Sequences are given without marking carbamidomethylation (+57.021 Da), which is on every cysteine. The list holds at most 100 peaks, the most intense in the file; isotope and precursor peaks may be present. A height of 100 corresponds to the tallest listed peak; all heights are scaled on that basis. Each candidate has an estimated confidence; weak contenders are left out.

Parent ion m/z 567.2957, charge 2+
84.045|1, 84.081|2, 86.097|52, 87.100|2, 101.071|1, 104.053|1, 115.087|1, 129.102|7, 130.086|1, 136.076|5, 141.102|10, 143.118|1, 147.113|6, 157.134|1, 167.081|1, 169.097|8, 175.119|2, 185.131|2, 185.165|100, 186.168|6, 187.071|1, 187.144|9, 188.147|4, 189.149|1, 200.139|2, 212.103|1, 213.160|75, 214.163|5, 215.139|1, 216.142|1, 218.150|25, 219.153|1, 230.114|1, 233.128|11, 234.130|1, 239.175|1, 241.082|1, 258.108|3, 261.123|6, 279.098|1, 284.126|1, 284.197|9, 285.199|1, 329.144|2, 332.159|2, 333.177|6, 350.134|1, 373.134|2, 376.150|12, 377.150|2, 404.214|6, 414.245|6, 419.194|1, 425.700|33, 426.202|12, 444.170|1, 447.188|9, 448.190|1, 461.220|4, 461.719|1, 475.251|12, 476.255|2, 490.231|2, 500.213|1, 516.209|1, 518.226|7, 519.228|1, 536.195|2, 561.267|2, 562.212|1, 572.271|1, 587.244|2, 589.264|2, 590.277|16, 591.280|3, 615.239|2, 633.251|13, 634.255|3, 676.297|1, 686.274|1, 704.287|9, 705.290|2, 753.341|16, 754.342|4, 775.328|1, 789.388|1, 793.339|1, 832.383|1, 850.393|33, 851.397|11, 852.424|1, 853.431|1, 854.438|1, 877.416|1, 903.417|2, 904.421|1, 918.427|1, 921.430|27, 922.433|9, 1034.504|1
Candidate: VIAPYDAADAK [almost certain]
Modified residues: none | Formula: C51H80N12O17 | Monoisotopic mass: 1132.5764 Da | Intensity explained: 89% | Cleavages seen: 9 of 10 | Protein match: Pyruvate dehydrogenase E1 component subunit beta (CCNA_01800, A0A0H3C950) | Residues: 269-279
Interpreted peaks:
y1	147.113
y2	218.150
y3	333.177
y4	404.214
y5	475.251
y6	590.277
y7	753.341
y8	850.393
y8²⁺	425.700
y9	921.430
y9²⁺	461.220
b2	213.160
b3	284.197
y1-H2O	129.102
y1-NH3	130.086
y2-H2O	200.139
y6-H2O	572.271
y8-H2O	832.383
y9-H2O	903.417
a2	185.165
int AP-CO	141.102
int AP	169.097
int DA	187.071
int PY-CO	233.128
int DAA	258.108
int PY	261.123
int YD	279.098
int AADA	329.144
int APY	332.159
int YDA	350.134
int DAAD	373.134
int PYD	376.150
int APYD	447.188
int PYDAA	518.226
int PYDAAD	633.251
imm K-NH3	84.081
imm L/I	86.097
imm Y	136.076
imm L/I M+1	87.100
a2 M+1	186.168
b2 M+1	214.163
y2 M+1	219.153
int PY-CO M+1	234.130
b3 M+1	285.199
int PYD M+1	377.150
y8²⁺ M+1	426.202
int APYD M+1	448.190
y9²⁺ M+1	461.719
y5 M+1	476.255
int PYDAA M+1	519.228
y6 M+1	591.280
int PYDAAD M+1	634.255
y7 M+1	754.342
y8 M+1	851.397
y9-H2O M+1	904.421
y9 M+1	922.433

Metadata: Sample from Caulobacter vibrioides. Sample details: strain: NA1000 derivative; material: cells; extract: anti-FLAG co-immunoprecipitation after formaldehyde crosslinking. The digest was prepared with trypsin. Instrument: Q Exactive Plus, HCD.